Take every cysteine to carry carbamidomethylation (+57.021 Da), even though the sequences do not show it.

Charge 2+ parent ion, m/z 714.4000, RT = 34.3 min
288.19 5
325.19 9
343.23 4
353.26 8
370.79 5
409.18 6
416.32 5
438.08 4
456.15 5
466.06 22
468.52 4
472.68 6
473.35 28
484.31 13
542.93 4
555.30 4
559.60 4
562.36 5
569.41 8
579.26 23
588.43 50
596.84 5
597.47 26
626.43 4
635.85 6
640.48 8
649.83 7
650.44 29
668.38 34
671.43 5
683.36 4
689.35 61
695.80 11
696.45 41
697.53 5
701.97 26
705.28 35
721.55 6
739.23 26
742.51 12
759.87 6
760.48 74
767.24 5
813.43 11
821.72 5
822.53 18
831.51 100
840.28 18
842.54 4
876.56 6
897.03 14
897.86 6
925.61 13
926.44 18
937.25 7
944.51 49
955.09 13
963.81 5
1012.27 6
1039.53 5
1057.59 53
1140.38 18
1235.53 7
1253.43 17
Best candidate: EAGILLAATDGQLR (99%)
Elemental formula: C61H106N18O21
Calculated mass: 1426.7780 Da
Precursor error: +5.2 ppm
Matched intensity: 74%
Bonds covered: 11 of 13
Source protein: Gamma-glutamyl phosphate reductase (proA, A0ABY6HGQ0)
Protein positions: 12-25
Species: Acetobacterium wieringae
Precursor neutral mass: 1426.785 Da
Order not shown by the fragments: A2-I4
Fragment annotation:
831.51  y8
760.48  y7
689.35  y6
1057.59  y10
588.43  y5
944.51  y9
705.28  precursor-18^2
668.38  b7
650.44  b7-18
473.35  y4
597.47  b6
739.23  b8
579.26  b6-18
840.28  b9
1140.38  b12
926.44  y9-18
822.53  b9-18
1253.43  b13
484.31  b5
742.51  y7-18
813.43  y8-18
353.26  b4-18
569.41  a6
649.83  y13^2
1235.53  b13-18
721.55  b8-18
288.19  y2
1039.53  y10-18
416.32  y3
671.43  y6-18
343.23  a4

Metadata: The study's record names Acetobacterium wieringae and Anaerotignum neopropionicum DSM 3847. Recorded for this sample: strain: Acetobacterium wieringae strain JM + Anaerotignum neopropionicum DSM 3847; material: cell pellet; treatment: carbon monoxide with 20 mM acetate; medium: basal medium with 1 mM formate, 0.1 g/L yeast extract, 20 mM acetate, CO/N2/CO2 (50:30:20) headspace; time: day 4; extract: SDS lysate, in-gel trypsin digest; fraction: gel slice 1. Digestion: trypsin. Instrument = LTQ Orbitrap; fragmentation = CID. Fragment m/z values are accurate only to about 0.5.